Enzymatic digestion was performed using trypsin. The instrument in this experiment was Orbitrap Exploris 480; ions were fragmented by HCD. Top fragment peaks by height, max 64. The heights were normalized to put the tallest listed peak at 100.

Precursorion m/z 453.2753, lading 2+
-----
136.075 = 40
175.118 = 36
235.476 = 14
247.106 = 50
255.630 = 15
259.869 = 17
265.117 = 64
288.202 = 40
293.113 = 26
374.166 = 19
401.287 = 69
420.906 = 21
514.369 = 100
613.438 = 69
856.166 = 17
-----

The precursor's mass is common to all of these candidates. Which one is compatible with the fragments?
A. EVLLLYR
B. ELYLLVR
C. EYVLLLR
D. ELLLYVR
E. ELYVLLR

Candidate C, EYVLLLR. The number of matched b and y ions is 1 for A, 1 for B, 6 for C, 1 for D and 3 for E.

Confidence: near certain, 99%
Assigned peaks: y1 (175.118), y2 (288.202), y3 (401.287), y4 (514.369), y5 (613.438), b2 (293.113), b3-H2O (374.166), a2 (265.117), Y immonium (136.075)